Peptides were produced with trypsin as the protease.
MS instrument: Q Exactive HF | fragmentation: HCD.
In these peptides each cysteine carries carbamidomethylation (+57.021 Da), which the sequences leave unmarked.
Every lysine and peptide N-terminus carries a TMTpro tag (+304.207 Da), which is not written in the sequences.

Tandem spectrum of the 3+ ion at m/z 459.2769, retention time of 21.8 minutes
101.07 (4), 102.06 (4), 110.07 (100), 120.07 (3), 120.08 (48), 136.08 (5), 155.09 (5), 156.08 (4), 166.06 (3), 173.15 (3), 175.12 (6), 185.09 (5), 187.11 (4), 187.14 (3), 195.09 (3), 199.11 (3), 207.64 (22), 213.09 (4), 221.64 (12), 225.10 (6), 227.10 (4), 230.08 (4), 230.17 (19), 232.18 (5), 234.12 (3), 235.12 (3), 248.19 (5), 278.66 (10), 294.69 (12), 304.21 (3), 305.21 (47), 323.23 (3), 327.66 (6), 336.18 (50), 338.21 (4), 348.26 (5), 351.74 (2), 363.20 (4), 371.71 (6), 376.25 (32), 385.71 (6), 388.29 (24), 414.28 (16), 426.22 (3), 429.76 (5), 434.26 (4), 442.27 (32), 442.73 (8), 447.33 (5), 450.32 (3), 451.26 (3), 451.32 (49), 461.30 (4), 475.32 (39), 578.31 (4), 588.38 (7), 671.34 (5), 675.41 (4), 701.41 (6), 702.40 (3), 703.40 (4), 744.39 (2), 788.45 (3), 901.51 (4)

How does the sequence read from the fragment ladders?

Precursor at m/z 459.2769 and 3+, hence neutral mass 1374.809 Da.

From a start of water plus a proton (19.018), the y ions read from the C-terminal end:
y1 451.32: +432.30 = K(+304.21)
y2 588.38: +137.06 = H
y3 675.41: +87.03 = S
y5 901.51: +226.10 = a gap that may be E + P (this step gives no order)
Step from the final y ion to the whole peptide (MH+): 474.31 = a gap that may be A + V, or G + L/I, after taking off the terminal +304.21 (this step gives no order)

Stepping through the b ions from the N-terminus, beginning from a proton (1.007):
b1 376.25: +375.24 = A with the terminal +304.21
b2 475.32: +99.07 = V
b4 701.41: +226.09 = a gap that may be E + P (this step gives no order)
b5 788.45: +87.04 = S
Whole peptide (MH+, less water) minus the last b ion: 569.36 = a gap that may be H + K(+304.21) (this step gives no order)

What the steps support is AV<226.09>SHK; they leave the rest open.

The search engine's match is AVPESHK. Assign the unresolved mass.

226.09: PE, 226.095 by calculation
Calculated mass 1374.812 Da; observed 1374.809 Da.

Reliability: high
Explained peaks: 110.07 -> immonium H, 451.32 -> y1, 305.21 -> cleaved tag, 475.32 -> b2, 376.25 -> b1, 294.69 -> y2(2+), 588.38 -> y2, 701.41 -> b4, 447.33 -> a2, 348.26 -> a1, 675.41 -> y3, 102.06 -> immonium E, 338.21 -> y3(2+), 901.51 -> y5, 788.45 -> b5, 451.26 -> y5(2+)